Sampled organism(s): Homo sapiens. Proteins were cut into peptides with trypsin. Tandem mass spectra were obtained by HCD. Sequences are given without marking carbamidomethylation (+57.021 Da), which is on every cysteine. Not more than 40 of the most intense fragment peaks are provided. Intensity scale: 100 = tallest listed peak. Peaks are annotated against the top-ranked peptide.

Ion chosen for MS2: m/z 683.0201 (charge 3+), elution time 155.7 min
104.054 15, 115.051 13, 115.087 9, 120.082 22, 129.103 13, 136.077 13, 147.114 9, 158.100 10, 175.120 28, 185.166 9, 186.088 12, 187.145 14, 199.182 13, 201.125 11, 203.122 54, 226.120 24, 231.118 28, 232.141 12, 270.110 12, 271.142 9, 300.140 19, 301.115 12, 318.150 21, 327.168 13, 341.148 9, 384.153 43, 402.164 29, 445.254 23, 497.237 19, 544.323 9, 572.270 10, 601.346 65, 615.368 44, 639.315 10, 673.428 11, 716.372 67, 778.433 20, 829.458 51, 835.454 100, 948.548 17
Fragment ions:
- 175.12: y1 +R
- 232.14: y2 +G
- 445.25: y4 +NV
- 544.32: y5 +V
- 601.35: y6 +G
- 716.37: y7 +D
- 829.46: y8 +L
- 231.12: b2 +MV
- 318.15: b3 +S
- 300.14: b3-H2O
- 203.12: a2
- 226.12: int. PQ
- 271.14: int. GVN
- 327.17: int. PQT
- 104.05: imm. M
Putative peptide: MVSMPQTTAGTILDGVNVGR (fairly high, 90%)
Modifications: none
Chemical formula: C85H147N25O29S2
Calculated mass: 2046.0238 Da
Error: +7.2 ppm
Matched intensity: 47%
Bonds covered: 9 of 19
From protein: Supervillin (SVIL, O95425)
Location: 1715-1734
Species: Homo sapiens
Measured neutral mass: 2046.038 Da
Residues whose order the peaks leave open: M1-V2, M4-I12, N17-V18